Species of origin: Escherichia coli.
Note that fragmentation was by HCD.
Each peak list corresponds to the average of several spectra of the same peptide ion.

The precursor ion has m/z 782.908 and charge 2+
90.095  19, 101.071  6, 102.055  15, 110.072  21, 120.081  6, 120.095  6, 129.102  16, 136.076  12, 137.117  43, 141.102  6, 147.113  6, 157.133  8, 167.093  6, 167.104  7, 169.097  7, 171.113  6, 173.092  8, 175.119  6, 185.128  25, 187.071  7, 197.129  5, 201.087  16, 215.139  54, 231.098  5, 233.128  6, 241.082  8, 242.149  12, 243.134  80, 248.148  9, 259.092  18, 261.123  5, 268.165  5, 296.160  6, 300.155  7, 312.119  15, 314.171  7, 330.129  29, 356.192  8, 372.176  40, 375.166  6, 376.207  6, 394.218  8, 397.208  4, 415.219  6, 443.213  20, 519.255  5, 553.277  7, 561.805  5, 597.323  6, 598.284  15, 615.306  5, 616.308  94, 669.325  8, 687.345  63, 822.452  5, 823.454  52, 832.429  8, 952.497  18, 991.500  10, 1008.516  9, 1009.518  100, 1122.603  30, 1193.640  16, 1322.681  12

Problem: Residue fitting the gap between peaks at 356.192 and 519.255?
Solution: Spacing 163.063 -> tyrosine (Y), residue mass 163.063.

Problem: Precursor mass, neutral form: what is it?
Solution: Evaluating 2 × (m/z − 1.00728) gives 1563.801 Da.

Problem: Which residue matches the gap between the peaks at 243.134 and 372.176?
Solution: For a gap of 129.042, the match is glutamate (E), with residue mass 129.043.

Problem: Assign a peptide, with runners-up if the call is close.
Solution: IEEALGEK(+8)APYNGR(+10) (almost certain)

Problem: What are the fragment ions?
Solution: {"102.055": "imm E", "136.076": "imm Y", "141.102": "int. AP-CO", "169.097": "int. AP", "171.113": "int. LG", "173.092": "int. EA-CO", "185.128": "y(1)", "187.071": "int. GE", "201.087": "int. EA", "215.139": "a(2)", "231.098": "int. EE-CO", "233.128": "int. PY-CO", "241.082": "int. EE-H2O", "242.149": "y(2)", "243.134": "b(2)", "259.092": "int. EE", "261.123": "int. PY", "296.160": "int. EAL-H2O", "300.155": "int. LGE", "312.119": "int. EEA-H2O", "314.171": "int. EAL", "330.129": "int. EEA", "356.192": "y(3)", "372.176": "b(3)", "375.166": "int. PYN", "394.218": "int. GEK(+8)A", "415.219": "a(4)", "443.213": "b(4)", "519.255": "y(4)", "561.805": "y(10)^2", "597.323": "y(11)^2", "616.308": "y(5)", "687.345": "y(6)", "823.454": "y(7)", "952.497": "y(8)", "991.500": "y(9)-H2O", "1009.518": "y(9)", "1122.603": "y(10)", "1193.640": "y(11)", "1322.681": "y(12)"}